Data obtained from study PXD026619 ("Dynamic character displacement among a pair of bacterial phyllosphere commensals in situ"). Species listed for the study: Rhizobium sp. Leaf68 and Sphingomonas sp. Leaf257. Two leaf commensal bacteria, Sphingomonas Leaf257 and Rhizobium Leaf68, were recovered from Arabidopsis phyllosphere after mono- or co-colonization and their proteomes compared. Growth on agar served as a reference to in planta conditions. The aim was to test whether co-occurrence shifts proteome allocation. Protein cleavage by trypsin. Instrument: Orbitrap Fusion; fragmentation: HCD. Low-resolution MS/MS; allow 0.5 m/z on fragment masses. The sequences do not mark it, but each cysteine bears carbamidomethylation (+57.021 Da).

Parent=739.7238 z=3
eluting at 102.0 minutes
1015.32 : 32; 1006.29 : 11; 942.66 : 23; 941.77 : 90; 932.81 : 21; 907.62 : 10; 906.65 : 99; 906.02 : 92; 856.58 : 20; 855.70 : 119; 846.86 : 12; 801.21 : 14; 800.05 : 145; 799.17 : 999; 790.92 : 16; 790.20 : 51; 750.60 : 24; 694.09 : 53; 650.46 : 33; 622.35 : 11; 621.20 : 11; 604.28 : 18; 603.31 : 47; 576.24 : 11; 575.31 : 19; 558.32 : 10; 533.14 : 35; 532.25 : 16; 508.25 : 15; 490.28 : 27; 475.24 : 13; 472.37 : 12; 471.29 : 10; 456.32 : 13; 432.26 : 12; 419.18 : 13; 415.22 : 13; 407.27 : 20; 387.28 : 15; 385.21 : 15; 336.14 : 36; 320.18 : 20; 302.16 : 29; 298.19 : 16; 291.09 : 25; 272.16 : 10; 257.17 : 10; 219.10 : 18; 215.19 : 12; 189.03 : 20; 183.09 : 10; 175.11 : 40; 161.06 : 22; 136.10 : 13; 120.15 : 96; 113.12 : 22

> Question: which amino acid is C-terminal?
Arginine, i.e. R.

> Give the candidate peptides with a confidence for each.
#1 GMFATLPLSPTQVEWLRDR	confident

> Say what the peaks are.
  120.15 imm. F
  161.06 a2
  175.11 y1
  336.14 b3
  490.28 b5-H2O
  533.14 y13 3+
  603.31 b6-H2O
  604.28 b6-H2O isotope
  650.46 y10 2+
  694.09 y11 2+
  750.60 y12 2+
  799.17 y13 2+
  855.70 y14 2+
  906.02 y15 2+
  941.77 y16 2+

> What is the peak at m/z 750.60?
Peak at m/z 750.60, assigned y12 2+: the last 12 residues (LSPTQVEWLRDR), charge 2+.

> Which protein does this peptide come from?
Aromatic amino acid transaminase (N4G62_01650, A0ABU5LLC7, Sphingomonas sanguinis), residues 341 to 359.

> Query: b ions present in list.
b3.